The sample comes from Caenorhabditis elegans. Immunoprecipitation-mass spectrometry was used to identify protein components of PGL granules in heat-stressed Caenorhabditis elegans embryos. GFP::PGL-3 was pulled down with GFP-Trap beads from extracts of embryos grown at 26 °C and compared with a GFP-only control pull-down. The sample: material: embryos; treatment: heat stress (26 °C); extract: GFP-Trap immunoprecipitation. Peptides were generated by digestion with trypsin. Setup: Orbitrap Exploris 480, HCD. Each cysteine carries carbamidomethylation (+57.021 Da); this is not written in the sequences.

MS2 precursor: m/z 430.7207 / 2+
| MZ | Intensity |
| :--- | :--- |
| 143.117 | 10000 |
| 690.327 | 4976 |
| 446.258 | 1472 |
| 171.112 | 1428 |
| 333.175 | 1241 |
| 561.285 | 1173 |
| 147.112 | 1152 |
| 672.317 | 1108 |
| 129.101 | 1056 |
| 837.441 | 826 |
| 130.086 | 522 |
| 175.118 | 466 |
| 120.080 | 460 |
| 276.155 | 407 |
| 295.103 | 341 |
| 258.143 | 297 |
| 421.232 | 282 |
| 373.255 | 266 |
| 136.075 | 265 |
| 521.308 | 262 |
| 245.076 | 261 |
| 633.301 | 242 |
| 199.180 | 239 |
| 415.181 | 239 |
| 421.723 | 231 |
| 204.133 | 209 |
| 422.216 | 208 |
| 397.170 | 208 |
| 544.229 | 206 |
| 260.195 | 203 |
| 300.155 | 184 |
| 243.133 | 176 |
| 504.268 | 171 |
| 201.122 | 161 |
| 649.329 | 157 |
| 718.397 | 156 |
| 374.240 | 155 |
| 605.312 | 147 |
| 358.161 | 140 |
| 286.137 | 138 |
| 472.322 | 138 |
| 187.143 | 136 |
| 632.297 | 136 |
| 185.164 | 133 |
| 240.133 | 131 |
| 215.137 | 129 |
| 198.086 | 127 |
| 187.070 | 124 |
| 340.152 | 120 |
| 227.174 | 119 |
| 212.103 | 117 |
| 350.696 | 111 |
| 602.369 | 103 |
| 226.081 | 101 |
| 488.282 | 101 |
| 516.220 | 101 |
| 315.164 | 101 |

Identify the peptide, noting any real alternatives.
#1 GIEDLGEK (almost certain, 99%)

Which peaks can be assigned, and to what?
129.101: y1-18; 130.086: y1-17; 143.117: a2; 147.112: y1; 171.112: b2; 187.070: int. GE; 215.137: int. IE-28; 243.133: int. IE; 245.076: int. ED; 258.143: y2-18; 276.155: y2; 286.137: int. DLG; 300.155: b3; 315.164: y3-18; 333.175: y3; 358.161: int. IED; 397.170: b4-18; 415.181: b4; 446.258: y4; 561.285: y5; 672.317: y6-18; 690.327: y6

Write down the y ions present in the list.
y1, y2, y3, y4, y5 and y6.

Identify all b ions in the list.
b2, b3 and b4.

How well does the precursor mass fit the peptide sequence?
Calculated m/z: 430.7216; error: -2.2 ppm.

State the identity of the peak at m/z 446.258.
m/z 446.258: y4, the last 4 residues (LGEK), charge 1+.